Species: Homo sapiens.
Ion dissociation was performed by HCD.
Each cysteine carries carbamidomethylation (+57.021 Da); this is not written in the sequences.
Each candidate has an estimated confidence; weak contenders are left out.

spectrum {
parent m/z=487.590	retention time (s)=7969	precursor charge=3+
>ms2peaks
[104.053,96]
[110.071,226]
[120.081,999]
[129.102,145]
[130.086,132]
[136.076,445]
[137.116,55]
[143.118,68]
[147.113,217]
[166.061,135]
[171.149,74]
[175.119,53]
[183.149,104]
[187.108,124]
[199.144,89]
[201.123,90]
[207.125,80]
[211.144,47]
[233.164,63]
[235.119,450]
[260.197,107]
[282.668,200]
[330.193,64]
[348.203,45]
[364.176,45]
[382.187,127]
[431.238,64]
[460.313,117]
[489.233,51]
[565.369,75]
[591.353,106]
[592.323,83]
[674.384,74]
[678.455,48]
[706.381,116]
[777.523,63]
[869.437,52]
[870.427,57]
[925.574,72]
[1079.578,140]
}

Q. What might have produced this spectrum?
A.
1. FPHPLYDMSLLK - 0.99

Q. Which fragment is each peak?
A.
  147.11 y1
  260.20 y2
  460.31 y4
  591.35 y5
  706.38 y6
  869.44 y7
  1079.58 y9
  382.19 b3
  592.32 b5
  129.10 y1-H2O
  130.09 y1-NH3
  364.18 b3-H2O
  183.15 PL-CO internal
  201.12 SL internal
  207.13 PH-CO internal
  211.14 PL internal
  235.12 PH internal
  348.20 HPL internal
  489.23 PLYD internal
  104.05 imm. M
  110.07 imm. H
  120.08 imm. F
  136.08 imm. Y

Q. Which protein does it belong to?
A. Prostate-specific antigen (KLK3, P07288), residues 96 to 107.

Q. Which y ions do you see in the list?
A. y1, y2, y4, y5, y6, y7 and y9.